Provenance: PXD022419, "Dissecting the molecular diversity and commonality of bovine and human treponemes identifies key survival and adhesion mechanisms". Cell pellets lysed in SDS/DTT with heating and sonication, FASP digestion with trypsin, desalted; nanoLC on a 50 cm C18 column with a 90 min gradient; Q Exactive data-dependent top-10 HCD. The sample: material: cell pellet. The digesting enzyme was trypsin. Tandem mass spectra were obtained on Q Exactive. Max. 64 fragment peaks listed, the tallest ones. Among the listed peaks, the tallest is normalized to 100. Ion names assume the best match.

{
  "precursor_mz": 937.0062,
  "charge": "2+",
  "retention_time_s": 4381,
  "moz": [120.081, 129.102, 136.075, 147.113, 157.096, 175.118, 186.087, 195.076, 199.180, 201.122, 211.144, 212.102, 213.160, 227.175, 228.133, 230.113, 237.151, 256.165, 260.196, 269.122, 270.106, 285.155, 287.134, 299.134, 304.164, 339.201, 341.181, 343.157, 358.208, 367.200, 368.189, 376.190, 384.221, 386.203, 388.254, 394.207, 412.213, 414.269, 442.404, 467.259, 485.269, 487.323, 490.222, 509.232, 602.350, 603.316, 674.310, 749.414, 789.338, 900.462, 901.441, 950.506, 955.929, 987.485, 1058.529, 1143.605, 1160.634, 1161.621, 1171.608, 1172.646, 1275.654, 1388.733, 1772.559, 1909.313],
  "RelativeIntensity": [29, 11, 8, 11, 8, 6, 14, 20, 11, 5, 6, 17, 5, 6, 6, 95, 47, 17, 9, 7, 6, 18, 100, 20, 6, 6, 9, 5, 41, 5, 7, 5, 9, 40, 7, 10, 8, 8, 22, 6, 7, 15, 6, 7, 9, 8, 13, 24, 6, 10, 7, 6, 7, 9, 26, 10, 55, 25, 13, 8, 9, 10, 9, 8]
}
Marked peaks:
- b3, 287.134
- b2, 230.113
- y10, 1160.634
- a4, 358.208
- b4, 386.203
- imm. F, 120.081
- y6, 749.414
- int(PNS), 299.134
- int(QGV), 285.155
- b2-H2O, 212.102
- int(GVV), 256.165
- y4, 487.323
- int(QG), 186.087
- int(PNSIFD), 674.310
- y1-H2O, 129.102
- y1, 147.113
- y12, 1388.733
- y10-NH3, 1143.605
- y11, 1275.654
- y2, 260.196
- int(QGVV), 384.221
- y5, 602.350
- int(GV), 157.096
- b4-H2O, 368.189
- y3, 388.254
- b3-H2O, 269.122
- b5, 485.269
- b5-H2O, 467.259
- b3-NH3, 270.106
- int(VQ), 228.133
- int(SI), 201.122
- int(VI), 213.160
Possible peptides:
  TQGVVIDPNSIFDVQIK (0.99)
Formula: C84H137N21O27
Calculated monoisotopic mass: 1871.9993 Da
Precursor mass error: -0.8 ppm
Intensity explained: 65%
Bond coverage: 12 of 16
Precursor neutral mass: 1871.998 Da
Stretches of unproven order: T1-Q2, P8-I11